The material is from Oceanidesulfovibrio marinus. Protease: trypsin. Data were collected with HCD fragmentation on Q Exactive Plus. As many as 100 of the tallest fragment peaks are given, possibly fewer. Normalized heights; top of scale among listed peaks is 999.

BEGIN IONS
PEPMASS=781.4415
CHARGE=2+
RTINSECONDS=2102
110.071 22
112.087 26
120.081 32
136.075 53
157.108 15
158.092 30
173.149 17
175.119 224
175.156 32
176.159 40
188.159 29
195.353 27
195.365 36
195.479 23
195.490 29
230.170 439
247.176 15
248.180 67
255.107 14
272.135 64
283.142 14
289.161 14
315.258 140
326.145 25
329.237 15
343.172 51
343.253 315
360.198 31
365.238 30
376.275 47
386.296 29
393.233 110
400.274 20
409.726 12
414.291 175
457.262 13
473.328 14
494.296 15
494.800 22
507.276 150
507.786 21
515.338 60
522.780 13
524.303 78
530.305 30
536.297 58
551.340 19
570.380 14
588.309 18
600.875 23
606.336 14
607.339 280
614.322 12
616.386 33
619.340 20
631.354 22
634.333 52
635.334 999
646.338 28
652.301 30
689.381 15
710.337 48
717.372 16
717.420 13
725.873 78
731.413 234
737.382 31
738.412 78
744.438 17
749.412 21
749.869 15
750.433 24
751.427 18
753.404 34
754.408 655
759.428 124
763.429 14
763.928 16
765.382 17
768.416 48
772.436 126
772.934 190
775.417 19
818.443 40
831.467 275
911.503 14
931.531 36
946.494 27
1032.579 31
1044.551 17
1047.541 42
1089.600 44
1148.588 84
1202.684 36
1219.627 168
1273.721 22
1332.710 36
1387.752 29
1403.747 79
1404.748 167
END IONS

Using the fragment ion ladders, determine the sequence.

Taking the precursor at m/z 781.4415 with its charge of 2+, we get a neutral mass of 1560.868 Da.

y ladder, read from the C-terminal end, beginning with water plus a proton (19.018):
y1 175.119: +156.101 = R
y2 289.161: +114.042 = N
y3 360.198: +71.037 = A
y5 530.305: +170.107 = tentatively A + V, or G + L/I, order unknown
y6 631.354: +101.049 = T
y7 744.438: +113.084 = L/I
y8 831.467: +87.029 = S
y9 946.494: +115.027 = D
y10 1047.541: +101.047 = T
y11 1148.588: +101.047 = T
y12 1219.627: +71.039 = A
Going from the last y ion to the whole peptide (MH+): 342.25 = L/I with the terminal +229.16

Reading the b ions from the N-terminus, with a proton (1.007) as the start:
b1 343.253: +342.246 = L/I with the terminal +229.16
b2 414.291: +71.038 = A
b3 515.338: +101.047 = T
b4 616.386: +101.048 = T
b5 731.413: +115.027 = D
b6 818.443: +87.030 = S
b7 931.531: +113.088 = L/I
b8 1032.579: +101.048 = T
b9 1089.600: +57.021 = G
b10 1202.684: +113.084 = L/I
b11 1273.721: +71.037 = A
b12 1387.752: +114.031 = N
Remainder from the last b ion to MH+ minus water: 156.11 = R

[TMT6plex]-LATTDSLTGLANR matches; calculated mass 1560.867 Da. These steps cannot tell L from I.

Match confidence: very strong
Assignments:
175.119  y(1)
289.161  y(2)
360.198  y(3)
530.305  y(5)
631.354  y(6)
744.438  y(7)
831.467  y(8)
946.494  y(9)
1047.541  y(10)
1148.588  y(11)
1219.627  y(12)
343.253  b(1)
414.291  b(2)
515.338  b(3)
616.386  b(4)
731.413  b(5)
818.443  b(6)
931.531  b(7)
1032.579  b(8)
1089.600  b(9)
1202.684  b(10)
1273.721  b(11)
1387.752  b(12)
157.108  y(1)-H2O
158.092  y(1)-NH3
272.135  y(2)-NH3
343.172  y(3)-NH3
614.322  y(6)-NH3
315.258  a(1)
386.296  a(2)
772.436  p-H2O²⁺
772.934  p-NH3²⁺
112.087  immonium R-NH3
230.170  cleaved tag